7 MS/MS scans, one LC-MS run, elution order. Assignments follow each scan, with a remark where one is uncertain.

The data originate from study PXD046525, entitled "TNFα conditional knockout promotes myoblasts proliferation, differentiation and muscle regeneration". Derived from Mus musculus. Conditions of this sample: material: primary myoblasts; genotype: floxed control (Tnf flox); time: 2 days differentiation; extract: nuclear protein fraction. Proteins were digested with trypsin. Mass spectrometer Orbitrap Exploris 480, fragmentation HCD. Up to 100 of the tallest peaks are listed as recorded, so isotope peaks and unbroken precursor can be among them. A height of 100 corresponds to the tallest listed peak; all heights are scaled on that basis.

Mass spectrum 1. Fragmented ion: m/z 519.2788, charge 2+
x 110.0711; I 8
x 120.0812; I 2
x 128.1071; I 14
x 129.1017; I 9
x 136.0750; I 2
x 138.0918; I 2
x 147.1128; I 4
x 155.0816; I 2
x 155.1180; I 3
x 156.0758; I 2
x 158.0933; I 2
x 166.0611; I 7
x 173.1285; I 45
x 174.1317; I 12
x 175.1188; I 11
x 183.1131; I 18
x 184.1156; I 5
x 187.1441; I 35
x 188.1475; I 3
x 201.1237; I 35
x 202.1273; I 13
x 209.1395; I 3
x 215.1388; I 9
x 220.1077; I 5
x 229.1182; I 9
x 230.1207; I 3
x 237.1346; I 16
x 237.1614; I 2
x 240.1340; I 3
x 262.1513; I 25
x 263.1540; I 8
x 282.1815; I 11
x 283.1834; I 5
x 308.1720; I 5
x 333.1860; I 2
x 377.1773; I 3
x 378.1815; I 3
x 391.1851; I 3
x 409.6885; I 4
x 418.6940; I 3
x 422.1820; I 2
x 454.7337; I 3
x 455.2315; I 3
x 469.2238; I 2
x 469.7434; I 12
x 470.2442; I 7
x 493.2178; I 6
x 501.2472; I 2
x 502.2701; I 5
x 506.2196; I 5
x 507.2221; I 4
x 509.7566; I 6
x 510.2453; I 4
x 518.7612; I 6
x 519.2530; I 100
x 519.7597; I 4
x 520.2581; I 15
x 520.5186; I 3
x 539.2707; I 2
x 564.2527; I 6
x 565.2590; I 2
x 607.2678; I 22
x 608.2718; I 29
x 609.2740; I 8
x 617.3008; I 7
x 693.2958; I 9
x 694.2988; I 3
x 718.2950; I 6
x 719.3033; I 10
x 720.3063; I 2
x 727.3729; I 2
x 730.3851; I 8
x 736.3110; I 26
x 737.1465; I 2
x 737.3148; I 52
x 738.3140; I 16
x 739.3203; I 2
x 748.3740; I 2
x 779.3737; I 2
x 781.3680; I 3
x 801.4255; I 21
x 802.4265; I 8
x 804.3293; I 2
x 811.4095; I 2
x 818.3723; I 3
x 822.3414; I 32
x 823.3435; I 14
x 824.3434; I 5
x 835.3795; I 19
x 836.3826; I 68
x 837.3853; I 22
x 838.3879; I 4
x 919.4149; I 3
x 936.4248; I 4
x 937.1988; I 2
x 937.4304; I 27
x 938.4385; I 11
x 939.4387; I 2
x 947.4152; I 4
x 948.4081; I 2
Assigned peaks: Imm-H = 110.07, y1-NH3 = 158.09, y1 = 175.12, a2 = 209.14, b2 = 237.13, b3 = 308.17, y8 2+ = 469.74, y8 2+ isotope = 470.24, y4 = 502.27, y5 = 617.30, y6 = 730.39, y7 = 801.43, y7 isotope = 802.43
Leading candidate: VHALN(deam)NVNR
Confidence in the match: 85%
Not ruled out: something else 15%
Mods: deamidation on N5
Error: +1.6 ppm
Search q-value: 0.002
Precursor neutral mass: 1036.543 Da

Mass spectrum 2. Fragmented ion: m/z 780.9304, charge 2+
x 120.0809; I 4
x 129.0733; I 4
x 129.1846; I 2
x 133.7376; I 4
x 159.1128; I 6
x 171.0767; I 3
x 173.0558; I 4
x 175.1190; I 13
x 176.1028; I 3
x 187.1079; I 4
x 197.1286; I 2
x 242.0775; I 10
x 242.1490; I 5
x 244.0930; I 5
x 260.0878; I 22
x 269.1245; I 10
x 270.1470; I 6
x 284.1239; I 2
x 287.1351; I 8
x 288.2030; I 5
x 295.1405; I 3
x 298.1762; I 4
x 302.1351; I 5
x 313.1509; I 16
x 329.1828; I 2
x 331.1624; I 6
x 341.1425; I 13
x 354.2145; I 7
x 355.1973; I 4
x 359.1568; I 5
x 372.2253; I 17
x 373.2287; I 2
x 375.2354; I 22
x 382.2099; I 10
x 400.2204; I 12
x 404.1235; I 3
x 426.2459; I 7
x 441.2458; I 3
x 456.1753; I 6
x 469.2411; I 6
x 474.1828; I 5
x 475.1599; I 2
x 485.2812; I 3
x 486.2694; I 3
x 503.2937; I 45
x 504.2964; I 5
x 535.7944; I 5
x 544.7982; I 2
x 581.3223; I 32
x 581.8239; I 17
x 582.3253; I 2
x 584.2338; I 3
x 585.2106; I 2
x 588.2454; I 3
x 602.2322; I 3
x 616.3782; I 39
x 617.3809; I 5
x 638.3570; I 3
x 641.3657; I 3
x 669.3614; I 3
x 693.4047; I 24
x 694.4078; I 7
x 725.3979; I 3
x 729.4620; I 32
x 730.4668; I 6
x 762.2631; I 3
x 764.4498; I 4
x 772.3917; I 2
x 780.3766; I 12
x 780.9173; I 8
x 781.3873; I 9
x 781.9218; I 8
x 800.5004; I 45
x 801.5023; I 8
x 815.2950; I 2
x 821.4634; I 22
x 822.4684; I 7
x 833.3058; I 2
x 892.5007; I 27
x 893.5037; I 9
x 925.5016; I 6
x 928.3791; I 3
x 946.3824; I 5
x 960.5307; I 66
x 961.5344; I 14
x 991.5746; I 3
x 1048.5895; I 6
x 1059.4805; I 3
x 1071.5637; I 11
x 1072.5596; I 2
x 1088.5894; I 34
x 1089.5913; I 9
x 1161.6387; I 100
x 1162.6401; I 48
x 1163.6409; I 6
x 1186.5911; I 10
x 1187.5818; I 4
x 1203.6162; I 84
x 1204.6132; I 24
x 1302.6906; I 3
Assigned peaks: y1 = 175.12, b4-H2O = 269.12, P(ox)GV internal = 270.15, b4 = 287.14, a5 = 372.23, a5 isotope = 373.23, b5-H2O = 382.21, b5 = 400.22, y4 = 426.25, P(ox)GVAGA internal = 469.24, y13 2+ = 581.32, y13 2+ isotope = 581.82, y13 2+ 2nd isotope = 582.33, a8 = 641.37, b8 = 669.36, y7 = 693.40, y7 isotope = 694.41, y9 = 821.46, y9 isotope = 822.47, y10 = 892.50, y10 isotope = 893.50, y11 = 991.57, y12 = 1048.59, y13 = 1161.64, y13 isotope = 1162.64, y13 2nd isotope = 1163.64
Leading candidate: GATGLP(ox)GVAGAPGLPGPR
Confidence in the match: 90%
Mods: oxidation on P6
Error: +2.7 ppm
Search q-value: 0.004
Precursor neutral mass: 1559.846 Da

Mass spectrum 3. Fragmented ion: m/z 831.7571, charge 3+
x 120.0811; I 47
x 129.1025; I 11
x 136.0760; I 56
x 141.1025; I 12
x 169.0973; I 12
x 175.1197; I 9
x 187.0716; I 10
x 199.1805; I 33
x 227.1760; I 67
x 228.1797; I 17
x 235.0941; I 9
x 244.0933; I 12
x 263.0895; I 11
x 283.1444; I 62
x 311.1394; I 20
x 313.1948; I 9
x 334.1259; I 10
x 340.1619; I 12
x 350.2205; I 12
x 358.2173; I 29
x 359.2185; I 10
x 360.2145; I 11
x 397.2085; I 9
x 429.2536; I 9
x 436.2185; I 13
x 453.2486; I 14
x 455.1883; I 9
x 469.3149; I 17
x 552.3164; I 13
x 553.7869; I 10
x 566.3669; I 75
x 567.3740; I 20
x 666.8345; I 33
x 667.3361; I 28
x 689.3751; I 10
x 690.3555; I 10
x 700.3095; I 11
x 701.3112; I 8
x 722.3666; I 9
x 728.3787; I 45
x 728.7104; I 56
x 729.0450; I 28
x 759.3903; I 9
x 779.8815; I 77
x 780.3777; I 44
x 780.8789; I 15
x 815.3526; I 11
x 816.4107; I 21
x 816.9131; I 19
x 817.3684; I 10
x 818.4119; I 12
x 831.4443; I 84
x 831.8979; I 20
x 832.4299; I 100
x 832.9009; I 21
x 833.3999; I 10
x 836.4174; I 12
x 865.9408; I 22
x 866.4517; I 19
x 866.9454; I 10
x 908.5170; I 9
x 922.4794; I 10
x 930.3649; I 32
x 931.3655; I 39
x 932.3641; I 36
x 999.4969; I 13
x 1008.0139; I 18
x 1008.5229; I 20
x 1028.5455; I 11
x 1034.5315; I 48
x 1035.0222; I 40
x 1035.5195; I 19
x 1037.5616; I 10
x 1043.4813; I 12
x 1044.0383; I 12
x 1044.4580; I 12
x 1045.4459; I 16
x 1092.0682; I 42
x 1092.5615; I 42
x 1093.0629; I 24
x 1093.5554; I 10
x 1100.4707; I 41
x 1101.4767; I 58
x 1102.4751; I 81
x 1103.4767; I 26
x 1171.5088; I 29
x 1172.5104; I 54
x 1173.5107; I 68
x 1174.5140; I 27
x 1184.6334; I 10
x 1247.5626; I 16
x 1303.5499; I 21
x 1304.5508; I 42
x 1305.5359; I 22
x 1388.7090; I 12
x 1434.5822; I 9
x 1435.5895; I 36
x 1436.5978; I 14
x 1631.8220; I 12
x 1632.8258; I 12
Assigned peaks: Imm-F = 120.08, y1-H2O = 129.10, Imm-Y = 136.08, a2 = 283.14, b2 = 311.14, PAGN internal = 340.16, PAGNI internal = 453.25, y4 = 469.31, PAGNIV internal = 552.32, y5 = 566.37, y5 isotope = 567.37, y20 3+ = 728.38, y20 3+ isotope = 728.71, y20 3+ 2nd isotope = 729.05, y14 2+ = 816.41, y14 2+ isotope = 816.91, y15 2+ = 865.94, y8 = 908.52, y16 2+ = 922.48, y18-NH3 2+ = 999.50, y18 2+ = 1008.01, y18 2+ isotope = 1008.52, y19-H2O 2+ = 1034.53, y9 = 1037.56, y20 2+ = 1092.07, y20 2+ isotope = 1092.56, y20 2+ 2nd isotope = 1093.06, y20 2+ 3rd isotope = 1093.56, y10 = 1184.63, y12 = 1388.71, y14 = 1631.82, y14 isotope = 1632.83
Leading candidate: YFPAGNIVN(deam)QGFFEENVPPPKK
Confidence in the match: 95%
Mods: deamidation on N9
Error: +4.8 ppm
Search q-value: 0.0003
Precursor neutral mass: 2492.249 Da

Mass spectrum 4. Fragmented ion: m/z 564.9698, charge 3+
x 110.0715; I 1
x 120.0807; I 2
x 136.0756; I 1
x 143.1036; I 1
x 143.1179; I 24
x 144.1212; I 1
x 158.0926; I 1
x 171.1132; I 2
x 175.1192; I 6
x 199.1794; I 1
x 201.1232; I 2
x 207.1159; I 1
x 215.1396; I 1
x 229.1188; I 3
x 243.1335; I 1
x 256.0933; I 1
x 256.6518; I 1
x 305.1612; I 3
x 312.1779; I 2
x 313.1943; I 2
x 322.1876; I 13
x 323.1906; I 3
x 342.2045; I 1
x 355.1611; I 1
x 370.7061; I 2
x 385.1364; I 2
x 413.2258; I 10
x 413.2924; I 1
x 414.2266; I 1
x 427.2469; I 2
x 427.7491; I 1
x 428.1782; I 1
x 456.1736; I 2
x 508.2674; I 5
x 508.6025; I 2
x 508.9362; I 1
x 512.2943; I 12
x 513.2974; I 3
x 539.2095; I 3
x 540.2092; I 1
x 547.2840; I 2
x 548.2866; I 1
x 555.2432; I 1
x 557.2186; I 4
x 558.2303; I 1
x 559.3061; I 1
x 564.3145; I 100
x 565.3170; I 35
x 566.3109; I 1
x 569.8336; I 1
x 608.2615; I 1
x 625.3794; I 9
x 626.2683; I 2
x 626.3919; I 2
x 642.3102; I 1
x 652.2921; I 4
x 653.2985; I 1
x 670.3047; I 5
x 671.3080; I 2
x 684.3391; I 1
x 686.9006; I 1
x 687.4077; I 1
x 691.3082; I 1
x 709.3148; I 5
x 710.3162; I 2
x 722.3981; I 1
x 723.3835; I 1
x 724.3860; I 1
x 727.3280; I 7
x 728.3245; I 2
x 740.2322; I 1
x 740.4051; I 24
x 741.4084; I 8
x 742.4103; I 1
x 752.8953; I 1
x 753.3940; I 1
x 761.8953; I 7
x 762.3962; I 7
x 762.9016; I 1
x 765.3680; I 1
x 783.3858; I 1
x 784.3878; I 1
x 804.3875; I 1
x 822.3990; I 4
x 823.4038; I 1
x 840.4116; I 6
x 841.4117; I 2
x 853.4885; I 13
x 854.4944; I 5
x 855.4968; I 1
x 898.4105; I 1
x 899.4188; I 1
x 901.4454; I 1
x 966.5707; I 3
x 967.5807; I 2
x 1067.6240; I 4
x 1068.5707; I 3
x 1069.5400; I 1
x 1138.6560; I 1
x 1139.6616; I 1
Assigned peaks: Imm-H = 110.07, a2 = 143.12, a2 isotope = 144.12, y1-NH3 = 158.09, b2 = 171.11, y1 = 175.12, VT internal = 201.12, y3 2+ = 207.12, TI internal = 215.14, ID internal = 229.12, GT(-h2o)D internal = 256.09, y4 2+ = 256.65, y2 = 312.18, y5 2+ = 313.19, IID internal = 342.20, y6 2+ = 370.71, GT(-h2o)DE internal = 385.14, y3 = 413.23, y3 isotope = 414.23, y7 2+ = 427.25, y7 2+ isotope = 427.75, y14 3+ = 508.27, y14 3+ isotope = 508.60, y14 3+ 2nd isotope = 508.94, y4 = 512.29, y4 isotope = 513.30, b6 = 555.24, y10 2+ = 569.83, b7-H2O = 608.26, y5 = 625.38, b8-H2O = 709.31, b8-H2O isotope = 710.32, y6-H2O = 722.40, y6-NH3 = 723.38, y6-NH3 isotope = 724.39, b8 = 727.33, y6 = 740.41, y6 isotope = 741.41, y6 2nd isotope = 742.41, y14-H2O 2+ = 752.90, y14-H2O 2+ isotope = 753.39, y14 2+ = 761.90, y14 2+ isotope = 762.40, y14 2+ 2nd isotope = 762.90, b9-H2O = 822.40, b9-H2O isotope = 823.40, b9 = 840.41, b9 isotope = 841.41, y7 = 853.49, y7 isotope = 854.49, y7 2nd isotope = 855.50, y8 = 966.57, y8 isotope = 967.58, y9 = 1067.62, y10 = 1138.66, y10 isotope = 1139.66
Leading candidate: GIGT(-h2o)DEATIIDIVTHR
Confidence in the match: 50%
Not ruled out: GIGTD(-h2o)EATIIDIVTHR 20%; GIGTDE(-h2o)ATIIDIVTHR 20%
Precursor neutral mass: 1691.888 Da

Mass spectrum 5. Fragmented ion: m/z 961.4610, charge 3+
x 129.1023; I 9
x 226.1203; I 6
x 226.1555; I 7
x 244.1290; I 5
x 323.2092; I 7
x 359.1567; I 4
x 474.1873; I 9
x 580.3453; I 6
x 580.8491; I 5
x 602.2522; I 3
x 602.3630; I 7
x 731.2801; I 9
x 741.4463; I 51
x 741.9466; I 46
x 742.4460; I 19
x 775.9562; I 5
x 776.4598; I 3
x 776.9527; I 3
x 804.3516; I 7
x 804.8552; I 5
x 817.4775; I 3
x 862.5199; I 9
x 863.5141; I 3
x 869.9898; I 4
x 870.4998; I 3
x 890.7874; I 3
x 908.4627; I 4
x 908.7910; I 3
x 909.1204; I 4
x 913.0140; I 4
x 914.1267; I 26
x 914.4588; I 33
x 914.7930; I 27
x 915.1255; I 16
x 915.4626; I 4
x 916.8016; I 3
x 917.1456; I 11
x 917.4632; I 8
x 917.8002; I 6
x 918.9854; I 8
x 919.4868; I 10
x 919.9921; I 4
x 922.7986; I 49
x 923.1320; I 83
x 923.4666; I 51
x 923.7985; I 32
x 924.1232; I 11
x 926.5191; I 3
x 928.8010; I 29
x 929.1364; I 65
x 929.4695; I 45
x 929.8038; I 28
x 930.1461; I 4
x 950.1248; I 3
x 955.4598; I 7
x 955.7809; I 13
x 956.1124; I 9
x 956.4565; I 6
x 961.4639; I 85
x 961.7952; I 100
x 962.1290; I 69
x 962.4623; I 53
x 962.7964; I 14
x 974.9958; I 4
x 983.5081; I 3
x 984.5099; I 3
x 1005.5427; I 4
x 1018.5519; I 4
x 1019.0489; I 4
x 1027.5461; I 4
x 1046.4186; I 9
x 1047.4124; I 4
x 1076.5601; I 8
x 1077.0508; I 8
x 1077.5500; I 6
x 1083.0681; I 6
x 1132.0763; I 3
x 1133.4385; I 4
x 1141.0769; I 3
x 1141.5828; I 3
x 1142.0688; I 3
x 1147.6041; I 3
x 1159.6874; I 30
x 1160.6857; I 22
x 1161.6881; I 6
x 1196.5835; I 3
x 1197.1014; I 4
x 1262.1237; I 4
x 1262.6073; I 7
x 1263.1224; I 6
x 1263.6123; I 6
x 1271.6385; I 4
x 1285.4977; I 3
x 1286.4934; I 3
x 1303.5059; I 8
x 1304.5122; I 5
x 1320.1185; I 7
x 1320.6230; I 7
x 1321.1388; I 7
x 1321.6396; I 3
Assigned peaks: b2-H2O = 226.12, PK internal = 226.16, b2 = 244.13, PPK internal = 323.21, b3 = 359.16, b4 = 474.19, y11 2+ = 580.35, y11 2+ isotope = 580.85, b5 = 602.25, y6 = 602.36, b6 = 731.28, y14 2+ = 741.45, y14 2+ isotope = 741.95, y14 2+ 2nd isotope = 742.45, y15-H3PO4 2+ = 775.96, y15-H3PO4 2+ isotope = 776.46, y8 = 862.52, y17-H3PO4 2+ = 869.99, y17 2+ = 918.99, y17 2+ isotope = 919.49, y17 2+ 2nd isotope = 919.99, precursor-H3PO4 3+ = 928.80, precursor-H3PO4 3+ isotope = 929.14, precursor-H3PO4 3+ 2nd isotope = 929.47, precursor-H3PO4 3+ 3rd isotope = 929.80, precursor-H2O 3+ = 955.46, precursor-NH3 3+ = 955.78, precursor-NH3 3+ isotope = 956.11, precursor 3+ = 961.46, precursor 3+ isotope = 961.80, precursor 3+ 2nd isotope = 962.13, precursor 3+ 3rd isotope = 962.46, y18-NH3 2+ = 975.00, y18 2+ = 983.51, y19-H3PO4 2+ = 1027.55, b8 = 1046.42, y19 2+ = 1076.56, y20-H2O 2+ = 1132.08, b9 = 1133.44, y20 2+ = 1141.08, y20 2+ isotope = 1141.58, y11 = 1159.69, y11 isotope = 1160.69, y11 2nd isotope = 1161.69, y21-NH3 2+ = 1196.58, y22 2+ = 1262.61, b11-H3PO4 = 1303.51, b11-H3PO4 isotope = 1304.51, y23 2+ = 1320.12, y23 2+ isotope = 1320.62
Leading candidate: DKDDQEWESTS(ph)PPKPTVFISGVIAR
Confidence in the match: 99%
Mods: phosphorylation on S11
Error: +2.7 ppm
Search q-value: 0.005
Precursor neutral mass: 2881.361 Da

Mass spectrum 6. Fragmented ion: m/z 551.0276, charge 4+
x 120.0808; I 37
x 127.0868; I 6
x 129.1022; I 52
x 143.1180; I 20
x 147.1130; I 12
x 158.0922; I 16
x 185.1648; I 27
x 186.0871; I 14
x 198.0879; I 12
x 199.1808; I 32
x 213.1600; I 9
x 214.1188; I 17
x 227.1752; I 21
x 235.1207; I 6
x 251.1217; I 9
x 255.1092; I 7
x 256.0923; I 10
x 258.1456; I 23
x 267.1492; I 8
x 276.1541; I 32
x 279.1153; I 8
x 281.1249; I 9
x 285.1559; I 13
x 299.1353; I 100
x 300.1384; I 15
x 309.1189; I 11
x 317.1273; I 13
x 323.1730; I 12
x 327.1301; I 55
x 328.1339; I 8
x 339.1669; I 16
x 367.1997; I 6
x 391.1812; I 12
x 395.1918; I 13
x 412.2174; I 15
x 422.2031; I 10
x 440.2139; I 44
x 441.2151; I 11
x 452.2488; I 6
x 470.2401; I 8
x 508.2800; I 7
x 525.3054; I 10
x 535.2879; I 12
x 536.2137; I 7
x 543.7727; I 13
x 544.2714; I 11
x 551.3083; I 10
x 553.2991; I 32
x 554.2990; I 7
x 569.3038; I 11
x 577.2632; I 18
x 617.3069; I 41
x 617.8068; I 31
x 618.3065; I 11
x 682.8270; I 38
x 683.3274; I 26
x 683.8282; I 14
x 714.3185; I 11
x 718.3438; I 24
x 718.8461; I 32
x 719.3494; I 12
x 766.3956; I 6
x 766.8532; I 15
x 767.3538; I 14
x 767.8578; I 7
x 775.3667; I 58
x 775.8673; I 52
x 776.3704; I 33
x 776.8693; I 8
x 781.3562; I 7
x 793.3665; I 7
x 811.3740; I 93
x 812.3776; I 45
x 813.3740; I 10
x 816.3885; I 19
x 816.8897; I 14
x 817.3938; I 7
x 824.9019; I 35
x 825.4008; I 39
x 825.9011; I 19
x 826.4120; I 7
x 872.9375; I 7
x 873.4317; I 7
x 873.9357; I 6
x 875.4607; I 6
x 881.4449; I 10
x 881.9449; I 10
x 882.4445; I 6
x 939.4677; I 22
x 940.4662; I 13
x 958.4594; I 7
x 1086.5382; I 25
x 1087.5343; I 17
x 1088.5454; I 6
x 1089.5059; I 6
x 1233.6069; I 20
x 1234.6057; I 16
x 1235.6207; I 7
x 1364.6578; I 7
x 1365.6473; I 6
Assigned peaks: Imm-F = 120.08, y1-H2O = 129.10, y1 = 147.11, NA-CO internal = 158.09, LV-CO internal = 185.16, NA internal = 186.09, LL-CO internal = 199.18, LV internal = 213.16, VN internal = 214.12, LL internal = 227.18, PH internal = 235.12, MF-CO internal = 251.12, b3 = 256.09, y2-H2O = 258.15, y2 = 276.15, MF internal = 279.12, VNA internal = 285.16, a4 = 299.14, a4 isotope = 300.14, b4-H2O = 309.12, NAM internal = 317.13, b4 = 327.13, b4 isotope = 328.13, y3 = 391.18, a5 = 412.22, b5-H2O = 422.20, b5 = 440.21, b5 isotope = 441.22, y7 2+ = 470.24, a6 = 525.31, b6-H2O = 535.29, y8 2+ = 543.77, y8 2+ isotope = 544.27, b6 = 553.30, b6 isotope = 554.30, y4 = 577.26, y9 2+ = 617.31, y9 2+ isotope = 617.81, y9 2+ 2nd isotope = 618.31, y10 2+ = 682.83, y10 2+ isotope = 683.33, y10 2+ 2nd isotope = 683.83, y5 = 714.32, y11 2+ = 718.34, y11 2+ isotope = 718.85, y11 2+ 2nd isotope = 719.35, y12-NH3 2+ = 766.85, y12-NH3 2+ isotope = 767.35, y12-NH3 2+ 2nd isotope = 767.86, y12 2+ = 775.37, y12 2+ isotope = 775.87, y12 2+ 2nd isotope = 776.37, y12 2+ 3rd isotope = 776.87, y6-H2O = 793.37, y6 = 811.37, y6 isotope = 812.38, y6 2nd isotope = 813.37, y13-NH3 2+ = 816.39, y13-NH3 2+ isotope = 816.89, y13-NH3 2+ 2nd isotope = 817.39, y13 2+ = 824.90, y13 2+ isotope = 825.40, y13 2+ 2nd isotope = 825.90, y14-NH3 2+ = 872.94, y14-NH3 2+ isotope = 873.43, y14-NH3 2+ 2nd isotope = 873.94, y14 2+ = 881.44, y14 2+ isotope = 881.94, y14 2+ 2nd isotope = 882.44, y7 = 939.47, y7 isotope = 940.47, y8 = 1086.54, y8 isotope = 1087.53, y8 2nd isotope = 1088.55, y9 = 1233.61, y9 isotope = 1234.61, y10 = 1364.66
Leading candidate: T(-h2o)DGALLVNAMFFKPHWDEK
Confidence in the match: 45%
Not ruled out: TD(-h2o)GALLVNAMFFKPHWDEK 20%; something else 35%
Precursor neutral mass: 2200.081 Da

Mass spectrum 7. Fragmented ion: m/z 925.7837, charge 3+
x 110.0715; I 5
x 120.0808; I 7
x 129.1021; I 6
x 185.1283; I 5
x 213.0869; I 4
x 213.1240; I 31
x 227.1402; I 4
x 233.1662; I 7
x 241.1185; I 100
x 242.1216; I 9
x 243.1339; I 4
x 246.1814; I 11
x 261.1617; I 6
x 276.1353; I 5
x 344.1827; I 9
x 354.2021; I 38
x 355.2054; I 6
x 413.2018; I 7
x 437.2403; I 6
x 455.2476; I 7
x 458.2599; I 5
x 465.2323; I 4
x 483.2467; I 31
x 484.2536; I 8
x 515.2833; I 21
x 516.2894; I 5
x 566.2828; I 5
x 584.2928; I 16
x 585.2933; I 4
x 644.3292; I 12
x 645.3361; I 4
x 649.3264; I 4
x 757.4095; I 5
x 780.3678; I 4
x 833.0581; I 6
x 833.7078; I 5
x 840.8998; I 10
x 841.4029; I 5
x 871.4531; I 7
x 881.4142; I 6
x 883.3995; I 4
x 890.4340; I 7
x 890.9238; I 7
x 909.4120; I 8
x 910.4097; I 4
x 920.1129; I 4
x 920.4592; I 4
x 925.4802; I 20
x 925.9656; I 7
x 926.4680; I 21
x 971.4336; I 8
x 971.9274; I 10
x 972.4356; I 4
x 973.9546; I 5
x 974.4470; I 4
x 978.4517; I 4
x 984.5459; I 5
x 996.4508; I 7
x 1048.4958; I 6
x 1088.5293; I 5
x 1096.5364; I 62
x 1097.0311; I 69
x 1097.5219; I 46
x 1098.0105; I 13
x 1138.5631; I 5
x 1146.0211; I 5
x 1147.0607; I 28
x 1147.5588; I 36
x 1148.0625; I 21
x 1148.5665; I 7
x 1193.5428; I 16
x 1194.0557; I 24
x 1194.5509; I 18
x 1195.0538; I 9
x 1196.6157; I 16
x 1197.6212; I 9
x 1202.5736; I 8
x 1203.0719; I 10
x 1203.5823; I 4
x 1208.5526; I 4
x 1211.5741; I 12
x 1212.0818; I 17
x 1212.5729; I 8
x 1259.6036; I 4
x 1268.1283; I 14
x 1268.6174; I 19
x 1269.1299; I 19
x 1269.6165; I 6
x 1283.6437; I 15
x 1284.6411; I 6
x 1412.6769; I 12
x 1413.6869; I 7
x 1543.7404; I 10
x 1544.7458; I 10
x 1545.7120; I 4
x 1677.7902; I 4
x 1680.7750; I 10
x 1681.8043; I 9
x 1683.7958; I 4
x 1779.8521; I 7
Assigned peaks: Imm-H = 110.07, y1-H2O = 129.10, PD internal = 213.09, a2 = 213.12, b2 = 241.12, b2 isotope = 242.12, LE internal = 243.13, y2 = 246.18, y3-NH3 = 344.18, b3 = 354.20, b3 isotope = 355.21, PSLD internal = 413.20, a4 = 455.25, y4 = 458.26, b4-H2O = 465.23, b4 = 483.25, b4 isotope = 484.25, y5 = 515.28, y5 isotope = 516.29, b5-H2O = 566.28, b5 = 584.29, b5 isotope = 585.29, y6 = 644.33, y6 isotope = 645.34, PSLDVH internal = 649.33, y7 = 757.41, y15 2+ = 840.90, y15 2+ isotope = 841.40, y8 = 871.45, y16-H2O 2+ = 881.41, y16 2+ = 890.43, precursor-NH3 3+ = 920.11, y9 = 984.55, y20 2+ = 1096.54, y20 2+ isotope = 1097.03, y21 2+ = 1147.06, y21 2+ isotope = 1147.56, y21 2+ 2nd isotope = 1148.06, y21 2+ 3rd isotope = 1148.57, y11 = 1196.62, y11 isotope = 1197.62, y22-H2O 2+ = 1202.57, y22-H2O 2+ isotope = 1203.07, y22-H2O 2+ 2nd isotope = 1203.58, y22 2+ = 1211.57, y22 2+ isotope = 1212.08, y22 2+ 2nd isotope = 1212.57, y23 2+ = 1268.13, y12 = 1283.64, y12 isotope = 1284.64, y13 = 1412.68, y13 isotope = 1413.69, y14 = 1543.74, y14 isotope = 1544.75, y15 = 1680.78, y16 = 1779.85
Leading candidate: (+26)-VDLETPSLDVHMESPDINIEGPDVK
Confidence in the match: 85%
Not ruled out: something else 15%
Mods: an acetaldehyde adduct on the N-terminus
Error: -1.0 ppm
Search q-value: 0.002
Precursor neutral mass: 2774.329 Da